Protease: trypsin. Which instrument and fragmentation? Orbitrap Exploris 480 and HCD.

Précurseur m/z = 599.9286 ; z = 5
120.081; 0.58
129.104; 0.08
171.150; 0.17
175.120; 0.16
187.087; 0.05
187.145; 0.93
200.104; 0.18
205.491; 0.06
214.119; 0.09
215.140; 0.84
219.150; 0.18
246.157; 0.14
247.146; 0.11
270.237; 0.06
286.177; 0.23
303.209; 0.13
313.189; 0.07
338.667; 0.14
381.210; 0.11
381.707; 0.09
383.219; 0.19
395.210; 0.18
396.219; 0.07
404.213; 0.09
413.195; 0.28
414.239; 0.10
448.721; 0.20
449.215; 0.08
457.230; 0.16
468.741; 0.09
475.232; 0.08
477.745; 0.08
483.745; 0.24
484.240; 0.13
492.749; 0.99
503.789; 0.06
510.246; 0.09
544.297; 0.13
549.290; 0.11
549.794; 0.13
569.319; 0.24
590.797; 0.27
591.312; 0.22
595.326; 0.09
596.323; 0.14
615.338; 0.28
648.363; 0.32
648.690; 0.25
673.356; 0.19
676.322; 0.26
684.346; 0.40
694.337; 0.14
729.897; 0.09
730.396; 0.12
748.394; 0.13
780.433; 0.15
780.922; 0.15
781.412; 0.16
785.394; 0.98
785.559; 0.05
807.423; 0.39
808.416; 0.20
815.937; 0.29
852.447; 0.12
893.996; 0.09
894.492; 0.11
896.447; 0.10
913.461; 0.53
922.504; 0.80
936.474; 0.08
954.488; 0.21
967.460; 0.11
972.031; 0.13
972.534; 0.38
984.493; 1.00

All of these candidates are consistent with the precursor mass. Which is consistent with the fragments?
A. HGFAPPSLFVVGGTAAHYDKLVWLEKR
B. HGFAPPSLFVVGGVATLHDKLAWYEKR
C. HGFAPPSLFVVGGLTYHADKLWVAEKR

Option B. Count of matched b and y ions: 17 for A, 25 for B and 16 for C.

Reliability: very strong
Peak annotations: [(120.081, "imm F"), (175.120, "y1"), (214.119, "int(VGG)"), (286.177, "int(ATL)"), (303.209, "y2"), (313.189, "int(VVGG)"), (338.667, "b7-18^2"), (395.210, "b8-18^2"), (404.213, "b8^2"), (413.195, "b4"), (414.239, "y3-18"), (468.741, "b9-18^2"), (477.745, "b9^2"), (510.246, "b5"), (544.297, "y13^3"), (595.326, "y4"), (596.323, "y15^3"), (615.338, "y16^3"), (648.363, "y17^3"), (673.356, "y10^2"), (676.322, "b7-18"), (694.337, "b7"), (729.897, "y11^2"), (730.396, "y19^3"), (780.433, "y12^2"), (781.412, "y5"), (807.423, "b8"), (815.937, "y13^2"), (852.447, "y6"), (893.996, "y15^2"), (894.492, "b18^2"), (922.504, "y16^2"), (936.474, "b9-18"), (954.488, "b9"), (972.031, "y17^2")]